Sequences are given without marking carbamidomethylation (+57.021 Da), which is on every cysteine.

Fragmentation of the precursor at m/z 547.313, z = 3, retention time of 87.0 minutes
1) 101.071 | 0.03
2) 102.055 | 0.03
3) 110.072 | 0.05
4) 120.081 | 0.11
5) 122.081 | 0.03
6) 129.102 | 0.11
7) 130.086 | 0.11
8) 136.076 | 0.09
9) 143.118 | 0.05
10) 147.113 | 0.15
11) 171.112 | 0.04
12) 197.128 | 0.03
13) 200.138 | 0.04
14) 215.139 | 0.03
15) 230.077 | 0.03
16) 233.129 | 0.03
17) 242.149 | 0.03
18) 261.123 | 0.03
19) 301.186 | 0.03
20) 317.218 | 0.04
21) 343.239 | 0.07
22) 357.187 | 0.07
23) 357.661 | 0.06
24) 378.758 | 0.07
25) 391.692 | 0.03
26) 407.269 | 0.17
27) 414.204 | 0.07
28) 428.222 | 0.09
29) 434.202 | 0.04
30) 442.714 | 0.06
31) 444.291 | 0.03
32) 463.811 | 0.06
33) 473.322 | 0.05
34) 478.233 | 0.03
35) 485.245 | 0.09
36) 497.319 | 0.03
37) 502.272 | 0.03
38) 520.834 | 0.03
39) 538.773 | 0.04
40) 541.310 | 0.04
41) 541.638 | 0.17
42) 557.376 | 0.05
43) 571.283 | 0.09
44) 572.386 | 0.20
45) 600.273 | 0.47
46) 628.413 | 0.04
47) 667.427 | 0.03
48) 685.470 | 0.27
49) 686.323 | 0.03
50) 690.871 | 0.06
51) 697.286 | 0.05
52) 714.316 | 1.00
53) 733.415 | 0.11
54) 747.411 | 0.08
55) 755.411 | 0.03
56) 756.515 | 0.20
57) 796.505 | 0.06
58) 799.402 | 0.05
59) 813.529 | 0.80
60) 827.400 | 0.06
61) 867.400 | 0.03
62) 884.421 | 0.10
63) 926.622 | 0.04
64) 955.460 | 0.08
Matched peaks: immonium E 102.055 | y1-H2O 129.102 | y1-NH3 130.086 | internal LG-CO 143.118 | y1 147.113 | internal LG 171.112 | internal DN 230.077 | internal LGA 242.149 | y3 317.218 | y6^2+ 343.239 | b3 357.187 | b7^2+ 357.661 | y7^2+ 378.758 | y8^2+ 407.269 | b8^2+ 414.204 | b4 428.222 | b9-NH3^2+ 434.202 | b9^2+ 442.714 | y9^2+ 463.811 | y4 473.322 | b10^2+ 478.233 | b5 485.245 | y10^2+ 520.834 | p-H2O^3+ 541.310 | p-NH3^3+ 541.638 | y5 572.386 | b6 600.273 | y6 685.470 | a7 686.323 | b14^2+ 690.871 | b7-NH3 697.286 | b7 714.316 | y15-H2O^2+ 733.415 | b15^2+ 747.411 | y7 756.515 | y8-NH3 796.505 | a8 799.402 | y8 813.529 | b8 827.400 | b9-NH3 867.400 | b9 884.421 | y9 926.622 | b10 955.460
Leading candidate: RAEAGDNLGALVRGLK - high
Formula: C69H122N24O22
Monoisotopic mass: 1638.9166 Da
Share of listed intensity explained: 86%
Protein: Elongation factor Tu, mitochondrial (TUFM, P49411)
Residues: 318-333
Taxon: Homo sapiens
Order taken from the database: R1-E3

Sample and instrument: The biological material was derived from Homo sapiens. Conditions of this sample: method: Q Exactive, LC-MS/MS. Fragmentation type: HCD.